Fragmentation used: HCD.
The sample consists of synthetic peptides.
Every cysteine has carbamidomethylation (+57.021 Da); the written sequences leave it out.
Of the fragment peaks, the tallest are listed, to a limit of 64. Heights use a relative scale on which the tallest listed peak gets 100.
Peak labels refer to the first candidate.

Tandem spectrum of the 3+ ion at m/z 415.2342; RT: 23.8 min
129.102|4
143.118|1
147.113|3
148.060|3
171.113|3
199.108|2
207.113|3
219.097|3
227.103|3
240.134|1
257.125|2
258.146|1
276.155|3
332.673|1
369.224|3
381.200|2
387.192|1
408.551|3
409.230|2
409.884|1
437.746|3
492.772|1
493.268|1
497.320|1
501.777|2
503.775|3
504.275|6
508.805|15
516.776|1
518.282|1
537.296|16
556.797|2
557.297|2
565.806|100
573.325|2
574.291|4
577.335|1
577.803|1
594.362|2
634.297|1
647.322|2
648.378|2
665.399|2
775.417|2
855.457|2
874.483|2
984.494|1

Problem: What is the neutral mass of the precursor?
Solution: Subtract 1.00728 from the m/z and multiply the result by 3: 1242.681 Da.

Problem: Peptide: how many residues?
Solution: Residue count: 11.

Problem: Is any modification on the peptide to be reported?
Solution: No, nothing to report.

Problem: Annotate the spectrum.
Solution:
  129.10 y1-H2O
  143.12 a2
  147.11 y1
  171.11 b2
  257.13 internal-GAQ
  258.15 y2-H2O
  276.16 y2
  409.23 prec-H2O+++
  437.75 y7++
  492.77 y8-H2O++
  493.27 y8-NH3++
  501.78 y8++
  518.28 y4
  537.30 y9++
  556.80 y10-H2O++
  557.30 y10-NH3++
  565.81 y10++
  647.32 y5
  775.42 y6
  874.48 y7

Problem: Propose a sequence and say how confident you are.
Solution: LGAQVKELEEK (near certain)

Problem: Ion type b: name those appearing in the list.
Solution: b2.

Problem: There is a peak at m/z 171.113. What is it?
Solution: m/z 171.113: b2, the first 2 residues (LG), charge 1+.